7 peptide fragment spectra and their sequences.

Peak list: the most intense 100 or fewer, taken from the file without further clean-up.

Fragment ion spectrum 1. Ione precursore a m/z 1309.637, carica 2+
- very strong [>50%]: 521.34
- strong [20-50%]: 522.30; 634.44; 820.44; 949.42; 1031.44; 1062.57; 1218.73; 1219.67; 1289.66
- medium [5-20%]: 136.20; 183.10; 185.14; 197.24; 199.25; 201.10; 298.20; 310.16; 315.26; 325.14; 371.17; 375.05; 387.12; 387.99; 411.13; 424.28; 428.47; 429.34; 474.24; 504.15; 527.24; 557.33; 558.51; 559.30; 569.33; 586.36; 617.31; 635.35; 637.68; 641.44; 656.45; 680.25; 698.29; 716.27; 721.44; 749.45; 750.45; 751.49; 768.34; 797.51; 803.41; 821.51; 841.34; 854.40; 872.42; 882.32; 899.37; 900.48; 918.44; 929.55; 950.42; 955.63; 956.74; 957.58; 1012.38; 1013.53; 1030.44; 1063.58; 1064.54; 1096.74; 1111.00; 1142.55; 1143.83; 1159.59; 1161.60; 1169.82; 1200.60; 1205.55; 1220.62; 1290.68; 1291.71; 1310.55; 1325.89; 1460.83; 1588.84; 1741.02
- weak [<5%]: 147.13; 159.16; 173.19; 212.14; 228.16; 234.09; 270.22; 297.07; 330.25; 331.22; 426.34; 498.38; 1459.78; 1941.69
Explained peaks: y(1) 147.13, y(2) 310.16, y(3) 424.28, y(4) 521.34, y(5) 634.44, y(6) 749.45, y(7) 820.44, y(8) 949.42, y(9) 1062.57, y(10) 1161.60, y(11) 1218.73, y(12) 1289.66, y(14) 1459.78, y(15) 1588.84, b(2) 159.16, b(3) 387.12, b(4) 474.24, b(6) 716.27, b(7) 803.41, b(9) 1030.44, b(10) 1159.59, y(5)-NH3 617.31, y(11)-H2O 1200.60, b(5)-H2O 569.33, b(6)-H2O 698.29, b(8)-H2O 899.37, b(8)-NH3 900.48, b(9)-H2O 1012.38, b(10)-NH3 1142.55, a(5) 559.30, imm. Y 136.20, y(4) 13C 522.30, y(5) 13C 635.35, y(6) 13C 750.45, y(7) 13C 821.51, y(8) 13C 950.42, y(9) 13C 1063.58, y(11) 13C 1219.67, y(12) 13C 1290.68, y(14) 13C 1460.83
Best match: SAC[+125.0477]SLESNLEGLAGVLEADLPNYK [highly likely]
From protein: Nuclear cap-binding protein subunit 1 (NCBP1, Q09161) | Organism: Homo sapiens

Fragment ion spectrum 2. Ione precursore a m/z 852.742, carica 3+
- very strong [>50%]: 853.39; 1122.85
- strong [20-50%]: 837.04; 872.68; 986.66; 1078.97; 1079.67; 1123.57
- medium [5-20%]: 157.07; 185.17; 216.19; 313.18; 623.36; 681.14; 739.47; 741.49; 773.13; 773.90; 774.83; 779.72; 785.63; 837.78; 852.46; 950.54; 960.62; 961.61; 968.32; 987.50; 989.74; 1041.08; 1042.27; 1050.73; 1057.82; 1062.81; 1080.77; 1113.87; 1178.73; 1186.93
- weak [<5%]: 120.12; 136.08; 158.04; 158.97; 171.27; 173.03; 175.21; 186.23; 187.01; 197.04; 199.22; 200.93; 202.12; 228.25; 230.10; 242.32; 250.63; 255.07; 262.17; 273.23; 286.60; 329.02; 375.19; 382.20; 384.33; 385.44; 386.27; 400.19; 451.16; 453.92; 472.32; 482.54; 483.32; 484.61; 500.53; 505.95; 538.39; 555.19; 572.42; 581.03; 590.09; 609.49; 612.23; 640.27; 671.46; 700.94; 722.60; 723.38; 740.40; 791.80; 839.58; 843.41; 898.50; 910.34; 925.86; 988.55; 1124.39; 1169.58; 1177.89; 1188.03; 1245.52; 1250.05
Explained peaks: y(1) 175.21, y(5) 640.27, y(7) 898.50, y(10) 1245.52, y(13)^2+ 773.13, y(15)^2+ 837.04, y(16)^2+ 872.68, y(17)^2+ 986.66, y(18)^2+ 1050.73, y(19)^2+ 1078.97, y(20)^2+ 1122.85, y(21)^2+ 1186.93, b(2) 185.17, b(3) 313.18, b(4) 400.19, b(4)-H2O 382.20, a(2) or y(1)-H2O 157.07, y(5)-NH3 or y(10)^2+ 623.36, y(20)-H2O^2+ or y(20)-NH3^2+ 1113.87, imm. F 120.12
Best match: ALQSGQC[+125.0477]AGAALDVFTEEPPRDR [highly likely]
From protein: D-3-phosphoglycerate dehydrogenase (PHGDH, O43175) | Organism: Homo sapiens

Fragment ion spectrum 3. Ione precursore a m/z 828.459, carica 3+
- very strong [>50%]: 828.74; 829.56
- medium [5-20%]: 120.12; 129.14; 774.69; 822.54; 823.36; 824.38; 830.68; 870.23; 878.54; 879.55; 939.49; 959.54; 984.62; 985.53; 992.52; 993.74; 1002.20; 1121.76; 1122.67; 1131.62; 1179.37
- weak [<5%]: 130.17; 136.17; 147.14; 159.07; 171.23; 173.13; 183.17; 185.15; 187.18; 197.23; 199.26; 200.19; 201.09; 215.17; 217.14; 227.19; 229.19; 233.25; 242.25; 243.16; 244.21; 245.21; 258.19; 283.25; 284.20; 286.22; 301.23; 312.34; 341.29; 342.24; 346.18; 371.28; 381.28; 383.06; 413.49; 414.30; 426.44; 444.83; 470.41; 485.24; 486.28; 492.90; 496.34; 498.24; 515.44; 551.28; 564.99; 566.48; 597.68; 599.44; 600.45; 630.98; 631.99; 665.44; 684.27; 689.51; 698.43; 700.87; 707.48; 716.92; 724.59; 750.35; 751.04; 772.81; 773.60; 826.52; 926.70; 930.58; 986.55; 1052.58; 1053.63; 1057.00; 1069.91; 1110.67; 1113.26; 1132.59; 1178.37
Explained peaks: y(1) 147.14, y(3) 346.18, y(8) 984.62, y(8)^2+ 492.90, y(9) 1131.62, y(9)^2+ 566.48, y(13)^2+ 772.81, y(17)^2+ 992.52, y(18)^2+ 1057.00, y(19)^2+ 1121.76, y(20)^2+ 1178.37, b(2) 242.25, b(3) 371.28, b(5) 599.44, b(6) 698.43, b(8) 939.49, b(8)^2+ 470.41, b(9) 1052.58, b(13)^2+ 750.35, b(18)^2+ 1069.91, y(1)-H2O 129.14, y(2)-NH3 258.19, p-H2O^3+ 822.54, imm. F 120.12, y(8) 13C 985.53, y(9) 13C 1132.59
Best match: KLEEVVQILGDKFPC[+125.0477]TLVAQK [highly likely]
From protein: Inosine triphosphate pyrophosphatase (ITPA, Q9BY32) | Organism: Homo sapiens

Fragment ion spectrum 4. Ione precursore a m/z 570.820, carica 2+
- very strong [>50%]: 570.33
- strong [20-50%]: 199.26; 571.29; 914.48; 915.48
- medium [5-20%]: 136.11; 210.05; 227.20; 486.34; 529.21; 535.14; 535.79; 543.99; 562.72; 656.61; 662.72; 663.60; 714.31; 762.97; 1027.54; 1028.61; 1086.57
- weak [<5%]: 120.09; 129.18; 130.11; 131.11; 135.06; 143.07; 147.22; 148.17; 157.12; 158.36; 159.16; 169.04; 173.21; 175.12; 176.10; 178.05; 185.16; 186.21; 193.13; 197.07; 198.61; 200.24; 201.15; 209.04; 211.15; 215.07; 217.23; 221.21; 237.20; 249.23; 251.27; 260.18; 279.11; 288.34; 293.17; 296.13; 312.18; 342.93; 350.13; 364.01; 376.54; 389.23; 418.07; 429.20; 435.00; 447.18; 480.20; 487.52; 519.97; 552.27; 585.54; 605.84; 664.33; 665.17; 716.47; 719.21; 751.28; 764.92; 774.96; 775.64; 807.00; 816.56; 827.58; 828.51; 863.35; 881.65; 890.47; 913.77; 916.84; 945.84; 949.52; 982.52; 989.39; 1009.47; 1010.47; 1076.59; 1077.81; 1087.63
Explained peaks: y(1) 147.22, y(2) 260.18, y(3) 389.23, y(4) 486.34, y(5) 714.31, y(6) 827.58, y(7) 914.48, y(8) 1027.54, b(2) 227.20, b(3)-H2O 296.13, a(2) 199.26, y(6) 13C 828.51, y(7) 13C 915.48, y(8) 13C 1028.61
Best match: ILSLC[+125.0477]PEIK [highly likely]
From protein: Pyridoxal phosphate homeostasis protein (PLPBP, O94903) | Organism: Homo sapiens

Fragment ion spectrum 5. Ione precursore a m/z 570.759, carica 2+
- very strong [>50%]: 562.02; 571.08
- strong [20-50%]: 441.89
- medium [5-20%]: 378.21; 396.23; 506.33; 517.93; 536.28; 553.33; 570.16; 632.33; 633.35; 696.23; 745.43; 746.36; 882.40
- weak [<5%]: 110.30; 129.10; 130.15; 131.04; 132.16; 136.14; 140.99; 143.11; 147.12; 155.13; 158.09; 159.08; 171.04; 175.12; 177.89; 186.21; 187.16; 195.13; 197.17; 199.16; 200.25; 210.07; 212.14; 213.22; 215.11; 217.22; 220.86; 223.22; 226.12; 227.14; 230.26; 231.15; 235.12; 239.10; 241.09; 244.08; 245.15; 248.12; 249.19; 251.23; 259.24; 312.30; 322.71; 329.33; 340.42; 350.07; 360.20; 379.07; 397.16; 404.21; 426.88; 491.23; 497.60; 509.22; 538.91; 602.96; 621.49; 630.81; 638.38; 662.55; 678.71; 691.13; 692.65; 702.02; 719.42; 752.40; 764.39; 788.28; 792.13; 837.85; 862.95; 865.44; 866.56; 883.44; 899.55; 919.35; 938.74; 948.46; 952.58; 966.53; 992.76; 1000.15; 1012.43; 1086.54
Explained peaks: y(1) 175.12, y(3) 404.21, y(4) 632.33, y(5) 745.43, y(6) 882.40, y(6)^2+ 441.89, y(7)^2+ 506.33, b(2) 259.24, b(3) 396.23, b(4) 509.22, y(6)-NH3 865.44, b(2)-H2O 241.09, b(3)-H2O 378.21, b(4)-H2O 491.23, b(5)-H2O 719.42, a(2) 231.15, p-H2O^2+ 562.02, b(3)-H2O 13C 379.07, b(3) 13C 397.16, y(4) 13C 633.35, y(5) 13C 746.36, y(6)-NH3 13C 866.56, y(6) 13C 883.44
Best match: EEHLC[+125.0477]TQR [highly likely]
From protein: Isoform 2 of Tropomyosin alpha-3 chain (TPM3, P06753-2) | Organism: Homo sapiens

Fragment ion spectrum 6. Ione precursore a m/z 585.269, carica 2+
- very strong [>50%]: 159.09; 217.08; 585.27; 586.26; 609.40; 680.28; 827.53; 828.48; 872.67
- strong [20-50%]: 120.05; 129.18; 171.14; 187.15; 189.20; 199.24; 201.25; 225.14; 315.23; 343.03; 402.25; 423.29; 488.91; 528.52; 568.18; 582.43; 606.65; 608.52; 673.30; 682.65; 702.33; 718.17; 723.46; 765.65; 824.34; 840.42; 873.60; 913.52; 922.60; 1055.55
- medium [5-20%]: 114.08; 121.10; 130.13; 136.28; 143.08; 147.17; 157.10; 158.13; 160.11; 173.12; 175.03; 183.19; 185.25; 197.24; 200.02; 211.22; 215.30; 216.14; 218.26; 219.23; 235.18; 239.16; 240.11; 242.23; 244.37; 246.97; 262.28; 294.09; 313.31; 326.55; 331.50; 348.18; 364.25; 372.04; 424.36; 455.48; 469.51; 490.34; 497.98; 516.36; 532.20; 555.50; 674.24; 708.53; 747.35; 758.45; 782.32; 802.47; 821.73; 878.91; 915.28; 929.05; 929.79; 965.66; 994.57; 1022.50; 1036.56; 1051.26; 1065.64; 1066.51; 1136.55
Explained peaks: y(1) 147.17, y(3) 423.29, y(5) 609.40, y(6) 680.28, y(7) 827.53, y(8) 1055.55, y(8)^2+ 528.52, b(2) 343.03, b(3) 490.34, b(6) 747.35, y(1)-H2O 129.18, a(2) 315.23, imm. F 120.05, y(7) 13C 828.48
Best match: NC[+125.0477]FASVFEK [highly likely]
From protein: Actin-related protein 2/3 complex subunit 2 (ARPC2, O15144) | Organism: Homo sapiens

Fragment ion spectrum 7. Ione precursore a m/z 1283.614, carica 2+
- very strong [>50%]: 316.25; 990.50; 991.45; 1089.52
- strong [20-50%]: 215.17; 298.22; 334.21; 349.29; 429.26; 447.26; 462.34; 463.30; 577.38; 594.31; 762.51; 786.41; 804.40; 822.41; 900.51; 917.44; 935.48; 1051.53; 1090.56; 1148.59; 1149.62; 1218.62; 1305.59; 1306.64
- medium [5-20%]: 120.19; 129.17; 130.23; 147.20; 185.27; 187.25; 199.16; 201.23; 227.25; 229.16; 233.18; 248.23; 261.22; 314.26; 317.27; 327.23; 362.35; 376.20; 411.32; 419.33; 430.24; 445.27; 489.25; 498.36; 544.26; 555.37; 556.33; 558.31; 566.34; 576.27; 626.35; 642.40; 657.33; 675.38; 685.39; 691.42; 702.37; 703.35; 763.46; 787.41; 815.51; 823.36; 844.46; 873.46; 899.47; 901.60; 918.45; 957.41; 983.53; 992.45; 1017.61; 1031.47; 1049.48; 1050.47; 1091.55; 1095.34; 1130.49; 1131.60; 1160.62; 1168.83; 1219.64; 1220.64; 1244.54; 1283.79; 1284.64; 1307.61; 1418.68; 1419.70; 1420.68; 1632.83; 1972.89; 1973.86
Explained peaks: y(1) 147.20, y(2) 248.23, y(3) 349.29, y(4) 462.34, y(5) 577.38, y(7) 762.51, y(8) 990.50, y(9) 1089.52, y(10) 1218.62, y(11) 1305.59, y(12) 1418.68, b(2) 233.18, b(3) 334.21, b(4) 447.26, b(5) 594.31, b(6) 822.41, b(7) 935.48, b(8) 1049.48, b(9) 1148.59, y(1)-H2O 129.17, y(4)-NH3 445.27, y(17)-H2O^2+ 1051.53, b(2)-H2O 215.17, b(3)-H2O 316.25, b(4)-H2O 429.26, b(5)-H2O 576.27, b(6)-H2O 804.40, b(7)-H2O 917.44, b(8)-H2O 1031.47, b(9)-H2O 1130.49, b(9)-NH3 1131.60, b(10)-NH3 1244.54, a(4) 419.33, a(5) 566.34, y(16) or b(16)-NH3 1972.89, imm. F 120.19, y(7) 13C 763.46, b(7)-H2O 13C 918.45, y(8) 13C 991.45, y(9) 13C 1090.56, b(9) 13C 1149.62, y(10) 13C 1219.64, y(11) 13C 1306.64, y(12) 13C 1419.70
Best match: MTTLFC[+125.0477]INVLSEVC[+125.0477]GQDITTK [highly likely]
From protein: Serine/threonine-protein phosphatase 2A 65 kDa regulatory subunit A alpha isoform (PPP2R1A, P30153) | Organism: Homo sapiens

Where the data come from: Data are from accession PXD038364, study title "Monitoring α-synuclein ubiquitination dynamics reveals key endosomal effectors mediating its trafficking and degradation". Taxon: Homo sapiens. Anti-alpha-synuclein immunoprecipitation, on-bead reduction, iodoacetamide alkylation, SMART Digest trypsin at 70°C; nanoLC on 50 cm EasySpray column, 60 min gradient; Orbitrap Fusion Lumos or Q Exactive, HCD with ion trap MS2, label-free MaxQuant quantification. Digestion enzyme: trypsin. Fragment tolerance: 0.5 m/z.